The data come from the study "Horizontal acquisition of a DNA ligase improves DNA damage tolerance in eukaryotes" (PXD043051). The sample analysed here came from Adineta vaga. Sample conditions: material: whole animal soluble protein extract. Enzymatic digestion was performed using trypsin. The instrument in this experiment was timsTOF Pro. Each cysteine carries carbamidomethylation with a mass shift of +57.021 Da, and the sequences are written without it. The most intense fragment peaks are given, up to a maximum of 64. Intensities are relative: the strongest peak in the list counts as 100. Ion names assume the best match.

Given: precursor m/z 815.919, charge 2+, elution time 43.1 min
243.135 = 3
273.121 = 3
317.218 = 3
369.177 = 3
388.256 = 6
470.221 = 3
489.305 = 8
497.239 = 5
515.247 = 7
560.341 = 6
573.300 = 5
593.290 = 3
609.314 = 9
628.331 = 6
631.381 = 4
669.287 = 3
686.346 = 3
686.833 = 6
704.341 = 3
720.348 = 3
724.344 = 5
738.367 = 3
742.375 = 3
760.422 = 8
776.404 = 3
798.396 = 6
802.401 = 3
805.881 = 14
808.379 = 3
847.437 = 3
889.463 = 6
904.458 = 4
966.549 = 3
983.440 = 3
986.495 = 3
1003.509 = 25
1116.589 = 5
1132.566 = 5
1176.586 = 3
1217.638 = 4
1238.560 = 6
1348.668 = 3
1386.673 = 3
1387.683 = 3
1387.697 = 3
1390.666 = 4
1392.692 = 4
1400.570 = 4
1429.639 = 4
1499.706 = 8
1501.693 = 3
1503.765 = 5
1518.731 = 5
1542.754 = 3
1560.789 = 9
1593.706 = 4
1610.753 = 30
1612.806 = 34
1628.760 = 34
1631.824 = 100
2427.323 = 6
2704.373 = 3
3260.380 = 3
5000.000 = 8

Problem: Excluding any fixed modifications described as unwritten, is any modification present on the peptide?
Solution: No reportable modification.

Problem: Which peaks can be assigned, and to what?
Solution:
243.135 → b2
273.121 → internal GNT
317.218 → y3
388.256 → y4
489.305 → y5
497.239 → b5-H2O
515.247 → b5
560.341 → y6
628.331 → b6
631.381 → y7
686.346 → y14-NH3²⁺
742.375 → b7
760.422 → y8
889.463 → y9
983.440 → b9-NH3
1003.509 → y10
1116.589 → y11
1217.638 → y12

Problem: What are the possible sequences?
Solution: LEGNTINEEAATAIGK 99%

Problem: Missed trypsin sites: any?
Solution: No site was missed.